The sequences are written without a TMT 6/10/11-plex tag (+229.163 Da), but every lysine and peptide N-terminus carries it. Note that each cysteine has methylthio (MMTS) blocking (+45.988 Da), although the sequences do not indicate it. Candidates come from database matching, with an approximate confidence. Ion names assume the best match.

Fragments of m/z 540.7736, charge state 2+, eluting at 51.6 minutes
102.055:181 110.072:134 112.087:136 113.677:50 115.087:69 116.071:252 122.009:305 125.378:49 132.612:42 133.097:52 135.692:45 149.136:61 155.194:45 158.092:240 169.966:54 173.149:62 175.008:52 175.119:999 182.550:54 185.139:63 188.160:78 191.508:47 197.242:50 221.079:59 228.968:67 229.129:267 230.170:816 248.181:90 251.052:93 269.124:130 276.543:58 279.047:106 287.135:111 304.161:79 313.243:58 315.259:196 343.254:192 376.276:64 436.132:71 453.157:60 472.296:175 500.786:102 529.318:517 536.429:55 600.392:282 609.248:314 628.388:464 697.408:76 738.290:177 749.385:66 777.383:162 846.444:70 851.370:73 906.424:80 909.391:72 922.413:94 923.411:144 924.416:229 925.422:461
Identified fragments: 102.055 [immonium E]; 112.087 [immonium R-17]; 158.092 [y1-17]; 175.119 [y1]; 230.170 [whole tag]; 251.052 [int CE-28]; 279.047 [int CE]; 287.135 [y2-17]; 304.161 [y2]; 315.259 [a1]; 343.254 [b1]; 436.132 [y3-17]; 453.157 [y3]; 472.296 [b2]; 529.318 [b3]; 600.392 [a4]; 609.248 [y5]; 628.388 [b4]; 738.290 [y6]; 749.385 [a5]; 777.383 [b5]; 906.424 [b6]
What it could be:
* LEGVCER [98%]
Mods: only the fixed ones | Elemental formula: C41[13C]4H78N11[15N]O14S2 | Error: +1.9 ppm | Matched intensity: 60% | Bond coverage: 6 of 6 | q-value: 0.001 | From protein: EMILIN-1 (EMILIN1, G1SRW4) | Residues: 696-702 | Species: Oryctolagus cuniculus | Order taken from the database: none

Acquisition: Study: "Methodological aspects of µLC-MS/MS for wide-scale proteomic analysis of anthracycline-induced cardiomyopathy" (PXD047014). The sample comes from Oryctolagus cuniculus. Peptides were generated by digestion with trypsin. Fragment spectra were generated by HCD and measured on Q Exactive.